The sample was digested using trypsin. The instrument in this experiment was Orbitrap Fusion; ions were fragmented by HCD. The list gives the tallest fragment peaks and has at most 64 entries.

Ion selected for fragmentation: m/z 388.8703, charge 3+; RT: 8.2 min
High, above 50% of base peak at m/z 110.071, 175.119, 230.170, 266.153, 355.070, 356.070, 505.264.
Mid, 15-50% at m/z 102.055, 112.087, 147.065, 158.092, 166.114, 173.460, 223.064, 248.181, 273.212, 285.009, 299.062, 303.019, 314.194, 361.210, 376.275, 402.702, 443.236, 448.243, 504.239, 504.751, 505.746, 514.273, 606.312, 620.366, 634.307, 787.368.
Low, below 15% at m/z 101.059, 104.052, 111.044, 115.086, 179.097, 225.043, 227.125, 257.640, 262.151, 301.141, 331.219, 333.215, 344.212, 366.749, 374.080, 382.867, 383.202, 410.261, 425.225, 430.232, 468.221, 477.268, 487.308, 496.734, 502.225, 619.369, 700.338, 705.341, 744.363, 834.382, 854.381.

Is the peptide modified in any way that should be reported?
Modified: yes (a TMT 6/10/11-plex tag on the N-terminus).

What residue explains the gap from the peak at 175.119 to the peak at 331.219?
A gap of 156.100 fits arginine (R), residue mass 156.101.

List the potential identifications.
  [+229.1629]-MSGEAERR	99%

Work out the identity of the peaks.
imm(E) 102.055, imm(M) 104.052, imm(R-NH3) 112.087, y(1)-NH3 158.092, y(2)^2 166.114, y(1) 175.119, whole tag 230.170, y(4)-NH3^2 257.640, y(4)^2 266.153, y(2)-NH3 314.194, y(2) 331.219, a(1) 333.215, b(1) 361.210, precursor-H2O^3 382.867, precursor-H2O^3 iso1 383.202, y(7)^2 402.702, b(2)-H2O 430.232, y(3)-NH3 443.236, b(2) 448.243, a(3) 477.268, b(3) 505.264, y(4)-NH3 514.273, a(4) 606.312, b(4) 634.307, y(6)-NH3 700.338, b(5) 705.341, y(7)-NH3 787.368, b(6) 834.382